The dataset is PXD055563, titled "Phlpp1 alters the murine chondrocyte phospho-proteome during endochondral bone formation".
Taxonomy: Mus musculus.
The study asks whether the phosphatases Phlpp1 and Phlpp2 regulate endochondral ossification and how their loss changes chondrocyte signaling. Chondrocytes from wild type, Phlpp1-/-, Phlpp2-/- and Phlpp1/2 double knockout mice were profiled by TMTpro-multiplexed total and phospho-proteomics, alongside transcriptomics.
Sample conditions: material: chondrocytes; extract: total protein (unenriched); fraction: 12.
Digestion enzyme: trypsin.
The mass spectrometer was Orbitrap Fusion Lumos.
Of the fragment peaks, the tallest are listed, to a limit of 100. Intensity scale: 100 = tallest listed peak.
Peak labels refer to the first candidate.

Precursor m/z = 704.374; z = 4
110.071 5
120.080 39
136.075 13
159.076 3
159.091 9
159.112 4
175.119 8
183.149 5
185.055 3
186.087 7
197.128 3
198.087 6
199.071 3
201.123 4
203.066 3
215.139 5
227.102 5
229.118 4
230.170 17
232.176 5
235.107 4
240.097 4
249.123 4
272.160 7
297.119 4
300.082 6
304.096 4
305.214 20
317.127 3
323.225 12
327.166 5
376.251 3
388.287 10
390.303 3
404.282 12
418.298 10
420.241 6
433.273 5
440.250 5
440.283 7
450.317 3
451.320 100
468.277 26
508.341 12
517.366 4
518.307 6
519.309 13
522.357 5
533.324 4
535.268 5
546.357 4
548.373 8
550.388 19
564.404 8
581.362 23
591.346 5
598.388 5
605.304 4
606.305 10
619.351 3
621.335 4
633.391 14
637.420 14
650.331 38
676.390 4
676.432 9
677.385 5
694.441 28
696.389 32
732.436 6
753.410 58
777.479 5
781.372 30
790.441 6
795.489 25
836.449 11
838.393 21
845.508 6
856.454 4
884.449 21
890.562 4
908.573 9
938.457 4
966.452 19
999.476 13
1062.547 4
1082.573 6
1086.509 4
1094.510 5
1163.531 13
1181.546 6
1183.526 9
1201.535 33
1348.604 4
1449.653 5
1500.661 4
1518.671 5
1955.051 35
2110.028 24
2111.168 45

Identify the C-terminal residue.
Lysine, symbol K.

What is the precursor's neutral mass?
Neutral mass = 4 × (m/z − 1.00728) = 2813.467 Da.

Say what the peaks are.
451.32: y1 +K(+304.21), 550.39: y2 +V, 637.42: y3 +S, 694.44: y4 +G, 795.49: y5 +T, 908.57: y6 +L, 468.28: b1 +(+304.21)-Y, 581.36: b2 +L, 696.39: b3 +D, 753.41: b4 +G, 884.45: b5 +M, 999.48: b6 +D, 1086.51: b7 +S, 1201.54: b8 +D, 1348.60: b9 +F, 1449.65: b10 +T, 676.43: y4-H2O, 777.48: y5-H2O, 890.56: y6-H2O, 1183.53: b8-H2O, 1518.67: b11-H2O, 440.28: a1, 856.45: a5, 159.08: int. TG, 185.06: int. DS-H2O, 197.13: int. LT-H2O, 201.12: int. VT, 203.07: int. DS, 215.14: int. LT, 229.12: int. LD, 249.12: int. FT, 272.16: int. TGL, 304.10: int. DGM, 120.08: F immonium, 136.08: Y immonium, 305.21: intact tag

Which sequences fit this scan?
{"(+304.21)-YLDGMDSDFTSVTGLLTGSVK(+304.21)": "99%"}

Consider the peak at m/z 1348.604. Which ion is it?
Assignment for m/z 1348.604: b9, i.e. the first 9 residues (YLDGMDSDF), charge 1+.

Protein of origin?
BET1-like protein (Bet1l, O35153), residues 52 to 72 (shared; other genes: 1).